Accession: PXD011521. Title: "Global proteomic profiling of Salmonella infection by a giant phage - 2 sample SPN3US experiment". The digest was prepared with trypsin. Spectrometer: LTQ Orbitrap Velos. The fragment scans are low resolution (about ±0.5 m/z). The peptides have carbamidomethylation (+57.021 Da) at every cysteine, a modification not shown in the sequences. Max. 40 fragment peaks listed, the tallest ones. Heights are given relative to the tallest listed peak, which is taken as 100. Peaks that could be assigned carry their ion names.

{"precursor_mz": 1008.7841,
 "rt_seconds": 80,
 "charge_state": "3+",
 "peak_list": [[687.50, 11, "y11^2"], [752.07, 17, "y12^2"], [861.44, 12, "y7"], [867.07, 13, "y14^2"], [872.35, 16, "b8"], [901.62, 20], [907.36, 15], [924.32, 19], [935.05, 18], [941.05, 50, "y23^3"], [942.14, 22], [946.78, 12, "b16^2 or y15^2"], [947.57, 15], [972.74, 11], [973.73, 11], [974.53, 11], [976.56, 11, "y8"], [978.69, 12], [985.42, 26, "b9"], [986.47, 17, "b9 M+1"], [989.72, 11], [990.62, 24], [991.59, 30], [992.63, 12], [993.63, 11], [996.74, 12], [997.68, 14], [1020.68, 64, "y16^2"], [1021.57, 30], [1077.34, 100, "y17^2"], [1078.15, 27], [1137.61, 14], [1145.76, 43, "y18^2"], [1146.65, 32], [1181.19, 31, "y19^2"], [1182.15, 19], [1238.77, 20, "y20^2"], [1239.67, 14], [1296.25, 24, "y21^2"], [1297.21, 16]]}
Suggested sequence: GFTQDDAHIFCTEEQIRDEVNACIR
Conf.: secure, 99%
Chemical formula: C126H194N38O45S2 | Precursor error: -6.5 ppm | Bond coverage: 12 of 24 | Neutral mass: 3023.330 Da | Order taken from the database: G1-F2, T3-Q4, F10-C11, T12-E13, Q15-R17, E19-R25